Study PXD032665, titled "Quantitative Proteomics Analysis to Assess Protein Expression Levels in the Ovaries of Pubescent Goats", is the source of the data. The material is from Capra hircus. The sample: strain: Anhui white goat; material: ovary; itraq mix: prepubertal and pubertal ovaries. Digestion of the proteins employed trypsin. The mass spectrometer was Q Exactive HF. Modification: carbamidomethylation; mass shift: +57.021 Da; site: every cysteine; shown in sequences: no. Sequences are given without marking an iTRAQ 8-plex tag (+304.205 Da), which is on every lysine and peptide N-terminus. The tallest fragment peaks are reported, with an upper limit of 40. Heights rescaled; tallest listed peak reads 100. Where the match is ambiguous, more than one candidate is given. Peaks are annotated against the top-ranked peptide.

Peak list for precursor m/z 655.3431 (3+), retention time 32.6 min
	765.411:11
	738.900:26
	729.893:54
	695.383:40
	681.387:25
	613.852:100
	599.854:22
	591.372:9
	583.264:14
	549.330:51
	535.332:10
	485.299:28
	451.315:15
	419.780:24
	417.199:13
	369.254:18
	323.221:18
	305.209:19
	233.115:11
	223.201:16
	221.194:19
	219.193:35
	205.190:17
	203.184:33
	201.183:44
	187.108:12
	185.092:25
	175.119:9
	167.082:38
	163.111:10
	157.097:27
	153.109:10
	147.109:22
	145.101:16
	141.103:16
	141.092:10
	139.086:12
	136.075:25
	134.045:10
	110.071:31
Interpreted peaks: 134.05 (y1 +D), 233.12 (y2 +V), 417.20 (y4 +PS), 369.25 (b1 2+ +K), 419.78 (b2 2+ +T), 485.30 (b3 2+ +M), 549.33 (b4 2+ +Q), 613.85 (b5 2+ +E), 695.38 (b6 2+ +Y), 738.90 (b7 2+ +S), 729.89 (b7-H2O 2+), 765.41 (b8-H2O 2+), 157.10 (int. PS-CO), 167.08 (int. PS-H2O), 185.09 (int. PS), 187.11 (int. SV), 136.08 (Y immonium), 305.21 (whole tag)
Possible sequences: {"KTMQEYSAPSVD": "secure"}
Mods: only the fixed ones | Elemental formula: C71[13C]14H138N20[15N]2O28S | Mass error: -5.5 ppm | Intensity explained: 56% | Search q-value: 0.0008 | Precursor neutral mass: 1963.007 Da